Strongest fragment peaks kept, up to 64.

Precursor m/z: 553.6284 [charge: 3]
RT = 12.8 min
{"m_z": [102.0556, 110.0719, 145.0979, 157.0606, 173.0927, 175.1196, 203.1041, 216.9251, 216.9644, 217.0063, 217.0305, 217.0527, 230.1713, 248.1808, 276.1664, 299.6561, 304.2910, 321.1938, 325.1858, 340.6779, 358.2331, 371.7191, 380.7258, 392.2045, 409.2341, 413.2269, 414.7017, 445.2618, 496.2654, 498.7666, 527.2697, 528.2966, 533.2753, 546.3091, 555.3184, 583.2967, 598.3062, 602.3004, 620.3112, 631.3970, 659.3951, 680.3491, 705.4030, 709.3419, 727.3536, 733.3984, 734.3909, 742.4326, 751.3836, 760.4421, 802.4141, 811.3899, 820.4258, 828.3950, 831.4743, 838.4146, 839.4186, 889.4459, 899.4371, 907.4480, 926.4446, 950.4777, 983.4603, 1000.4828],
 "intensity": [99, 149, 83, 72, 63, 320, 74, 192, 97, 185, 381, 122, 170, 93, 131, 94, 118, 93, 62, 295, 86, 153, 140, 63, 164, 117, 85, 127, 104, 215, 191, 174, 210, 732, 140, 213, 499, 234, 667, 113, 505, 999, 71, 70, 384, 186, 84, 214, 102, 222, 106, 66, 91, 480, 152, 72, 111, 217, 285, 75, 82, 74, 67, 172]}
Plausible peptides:
* (tmt)-QSTLTATEANHTR	high
Mods: a TMT 6/10/11-plex tag on the N-terminus
Chemical formula: C65[13C]4H116N21[15N]O25
Monoisotopic mass: 1657.8587 Da
Precursor mass error: +2.8 ppm
Matched intensity: 47%
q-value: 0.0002
From protein: Similar to 2610033H07Rik protein (Predicted), isoform CRA_b (Nop14, A6IK19)
Protein positions: 678-690
Order taken from the database: none
Matched peaks:
- 102.06: imm E
- 110.07: imm H
- 145.10: TA-CO internal
- 173.09: TA internal
- 175.12: y1
- 230.17: whole tag
- 276.17: y2
- 299.66: y5^2
- 358.23: b1
- 413.23: y3
- 414.70: y7^2
- 445.26: b2
- 527.27: y4
- 528.30: b3-H2O
- 546.31: b3
- 598.31: y5
- 631.40: a4
- 659.40: b4
- 709.34: y6-H2O
- 727.35: y6
- 742.43: b5-H2O
- 760.44: b5
- 828.40: y7
- 831.47: b6
- 899.44: y8
- 983.46: y9-NH3
- 1000.48: y9

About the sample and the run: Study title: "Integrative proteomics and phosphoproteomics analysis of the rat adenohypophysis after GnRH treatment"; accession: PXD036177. Organism: Rattus norvegicus. Sample conditions: material: adenohypophysis; multiplexed conditions: negative control and GnRH (gonadorelin) treated. The digestion used trypsin. The instrument in this experiment was Q Exactive HF; ions were fragmented by HCD.